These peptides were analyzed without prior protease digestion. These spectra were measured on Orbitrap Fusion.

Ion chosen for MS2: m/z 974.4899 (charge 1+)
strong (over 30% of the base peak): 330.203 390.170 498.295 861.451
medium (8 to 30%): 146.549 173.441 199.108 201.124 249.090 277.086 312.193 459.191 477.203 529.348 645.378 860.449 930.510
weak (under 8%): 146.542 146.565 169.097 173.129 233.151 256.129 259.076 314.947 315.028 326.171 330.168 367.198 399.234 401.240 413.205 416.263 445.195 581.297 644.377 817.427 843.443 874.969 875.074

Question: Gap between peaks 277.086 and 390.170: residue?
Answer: Delta = 113.084; match: leucine or isoleucine (L/I) (residue mass 113.084).

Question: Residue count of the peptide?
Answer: 9 residues in total.

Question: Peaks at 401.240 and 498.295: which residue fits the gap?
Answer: The gap is 97.055, which matches proline (P), residue mass 97.053.

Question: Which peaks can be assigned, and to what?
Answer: 330.203 is y3, 390.170 is b3, 498.295 is y5, 277.086 is b2, 199.108 is internal-PT, 477.203 is b4, 201.124 is internal-LS, 459.191 is b4-H2O, 312.193 is y3-H2O, 249.090 is a2, 233.151 is y2, 401.240 is y4, 326.171 is b3-CH4SO, 173.129 is internal-LS-CO, 413.205 is b4-CH4SO, 367.198 is internal-PAPT, 256.129 is internal-SPA, 581.297 is b6-CH4SO, 169.097 is internal-PA, 330.168 is internal-ELS

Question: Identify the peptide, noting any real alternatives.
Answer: {"M(+15.99)ELSPAPTI": "99%"}